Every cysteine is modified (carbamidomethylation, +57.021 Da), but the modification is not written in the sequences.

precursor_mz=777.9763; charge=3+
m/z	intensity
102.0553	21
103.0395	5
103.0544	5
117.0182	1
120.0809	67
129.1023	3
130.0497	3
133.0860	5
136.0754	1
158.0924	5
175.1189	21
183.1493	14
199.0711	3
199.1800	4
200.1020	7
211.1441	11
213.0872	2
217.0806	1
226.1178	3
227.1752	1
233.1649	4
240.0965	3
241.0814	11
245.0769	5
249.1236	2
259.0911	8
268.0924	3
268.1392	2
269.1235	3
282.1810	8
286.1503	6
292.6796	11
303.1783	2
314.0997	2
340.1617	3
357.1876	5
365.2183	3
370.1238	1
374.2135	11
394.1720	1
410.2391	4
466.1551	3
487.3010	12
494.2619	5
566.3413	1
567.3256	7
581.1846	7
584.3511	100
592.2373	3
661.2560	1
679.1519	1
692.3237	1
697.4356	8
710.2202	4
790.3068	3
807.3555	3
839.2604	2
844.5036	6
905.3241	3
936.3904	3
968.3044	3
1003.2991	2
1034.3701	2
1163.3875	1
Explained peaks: y1 = 175.1189, y2 = 303.1783, y3 = 374.2135, y4 = 487.3010, y5 = 584.3511, y5++ = 292.6796, y6 = 697.4356, y7 = 844.5036, b2 = 227.1752, b3 = 394.1720, y1-NH3 = 158.0924, y2-NH3 = 286.1503, y3-NH3 = 357.1876, y5-NH3 = 567.3256, b5-H3PO4 = 592.2373, b8-H3PO4 = 1003.2991, a2 = 199.1800, int(IP-CO) = 183.1493, int(AQ) = 200.1020, int(IP) = 211.1441, int(ED-CO) = 217.0806, int(EE-H2O) = 241.0814, int(ED) = 245.0769, int(EE) = 259.0911, int(PLA) = 282.1810, int(PLAQ) = 410.2391, imm. E = 102.0553, imm. F = 120.0809
Top hit: LLS(ph)S(ph)ES(ph)EDEEEFIPLAQR, 98%
PTMs: phosphorylation on S3, phosphorylation on S4 and phosphorylation on S6
Precursor error: +3.1 ppm
Bonds covered: 9 of 17
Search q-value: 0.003
Source protein: Structure-specific endonuclease subunit EME1 (EME1, Q96AY2)
Measured neutral mass: 2330.907 Da
Residues whose order the peaks leave open: S4-E11

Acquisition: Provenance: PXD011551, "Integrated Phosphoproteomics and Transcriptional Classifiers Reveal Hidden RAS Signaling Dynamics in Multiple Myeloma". Derived from Homo sapiens. Experimental condition: health: multiple myeloma; strain: MM.1S; extract: phosphopeptide enrichment (Fe3+-IMAC). The peptides come from proteins digested with trypsin. The instrument was Q Exactive Plus, and the fragmentation method was HCD.